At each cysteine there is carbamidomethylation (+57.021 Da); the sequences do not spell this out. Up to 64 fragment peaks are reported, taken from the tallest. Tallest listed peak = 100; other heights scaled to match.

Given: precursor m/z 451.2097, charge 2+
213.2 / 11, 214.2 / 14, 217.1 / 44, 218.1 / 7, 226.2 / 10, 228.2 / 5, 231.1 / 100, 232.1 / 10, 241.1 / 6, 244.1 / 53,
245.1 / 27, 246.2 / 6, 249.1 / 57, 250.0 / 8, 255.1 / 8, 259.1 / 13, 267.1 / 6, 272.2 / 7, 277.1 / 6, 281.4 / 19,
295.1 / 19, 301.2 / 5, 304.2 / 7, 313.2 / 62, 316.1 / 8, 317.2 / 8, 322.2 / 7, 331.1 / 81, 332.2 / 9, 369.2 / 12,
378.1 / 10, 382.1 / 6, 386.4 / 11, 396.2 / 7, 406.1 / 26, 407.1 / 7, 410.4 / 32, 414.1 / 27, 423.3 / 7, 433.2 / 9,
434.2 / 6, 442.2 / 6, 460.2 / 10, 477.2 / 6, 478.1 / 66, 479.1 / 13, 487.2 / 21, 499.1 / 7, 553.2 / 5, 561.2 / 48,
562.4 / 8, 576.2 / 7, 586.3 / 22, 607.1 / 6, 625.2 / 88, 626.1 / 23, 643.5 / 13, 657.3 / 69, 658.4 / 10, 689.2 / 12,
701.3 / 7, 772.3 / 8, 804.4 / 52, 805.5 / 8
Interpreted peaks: y2 +PK at 244.1 | y3 +S at 331.1 | y4 +M(+15.99) at 478.1 | y5 +F at 625.2 | y5++ at 313.2 | y6 +F at 772.3 | b2 +EF at 277.1 | y2-H2O at 226.2 | y4-H2O at 460.2 | y5-H2O at 607.1 | b2-H2O at 259.1 | b3-H2O at 406.1 | b4-H2O at 553.2 | a2 at 249.1 | a3 at 396.2 | parent-H2O++ at 442.2 | b3-H2O iso1 at 407.1 | y4 iso1 at 479.1 | y5 iso1 at 626.1
Putative peptide: EFFM(+15.99)SPK
Chance of being right: 0.98
Mods: oxidation on M4 | Molecular formula: C42H60N8O12S | Calculated mass: 900.4051 Da | Mass error: -0.3 ppm | Intensity explained: 42% | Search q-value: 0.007 | Protein: Arginine transport ATP-binding protein ArtM (artM, P54537) | Location: 222-228 | Protein's organism: Bacillus subtilis

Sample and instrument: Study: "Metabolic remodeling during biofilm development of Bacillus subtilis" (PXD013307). This sample is of Bacillus subtilis subsp. subtilis NCIB 3610 = ATCC 6051 = DSM 10 origin. Experimental condition: strain: NCIB 3610; material: pellicle biofilm cells; time: 32 h. Cleaved with trypsin. Fragmented by HCD. Fragment tolerance: 0.5 m/z.